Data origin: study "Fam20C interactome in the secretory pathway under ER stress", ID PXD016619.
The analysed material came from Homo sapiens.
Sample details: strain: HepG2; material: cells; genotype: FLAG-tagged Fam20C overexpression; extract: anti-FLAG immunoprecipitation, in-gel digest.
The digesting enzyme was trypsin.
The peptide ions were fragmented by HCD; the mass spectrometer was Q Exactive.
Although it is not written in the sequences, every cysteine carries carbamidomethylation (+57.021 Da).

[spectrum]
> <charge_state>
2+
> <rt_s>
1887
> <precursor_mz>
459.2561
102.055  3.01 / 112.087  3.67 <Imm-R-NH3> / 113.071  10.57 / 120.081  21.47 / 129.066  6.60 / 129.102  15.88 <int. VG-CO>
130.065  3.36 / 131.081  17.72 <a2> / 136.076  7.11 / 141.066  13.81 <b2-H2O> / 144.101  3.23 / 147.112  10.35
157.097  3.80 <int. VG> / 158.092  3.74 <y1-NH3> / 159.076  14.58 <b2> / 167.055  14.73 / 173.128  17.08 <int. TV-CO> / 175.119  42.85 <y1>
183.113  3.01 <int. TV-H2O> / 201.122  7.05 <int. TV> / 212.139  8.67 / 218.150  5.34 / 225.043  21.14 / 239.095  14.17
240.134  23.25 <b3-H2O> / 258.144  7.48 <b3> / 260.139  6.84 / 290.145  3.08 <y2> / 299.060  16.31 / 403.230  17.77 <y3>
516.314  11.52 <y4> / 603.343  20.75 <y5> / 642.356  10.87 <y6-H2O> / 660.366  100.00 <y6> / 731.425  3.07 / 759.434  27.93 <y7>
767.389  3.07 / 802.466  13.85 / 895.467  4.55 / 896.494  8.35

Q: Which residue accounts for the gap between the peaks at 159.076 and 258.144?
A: Gap 99.068: valine (V), residue mass 99.068.

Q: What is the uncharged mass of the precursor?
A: Neutral mass = 2 × (m/z − 1.00728) = 916.498 Da.

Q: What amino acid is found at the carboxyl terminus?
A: Arginine [R].

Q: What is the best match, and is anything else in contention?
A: GTVGSILDR
Estimated confidence: 99%

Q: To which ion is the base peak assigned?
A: What appears at m/z 660.366 is y6, namely the last 6 residues (GSILDR), charge 1+.

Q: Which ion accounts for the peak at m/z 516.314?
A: You are looking at y4 at m/z 516.314, which corresponds to the last 4 residues (ILDR), charge 1+.

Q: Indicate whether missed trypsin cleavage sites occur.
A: Zero.

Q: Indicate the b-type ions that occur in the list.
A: b2 and b3.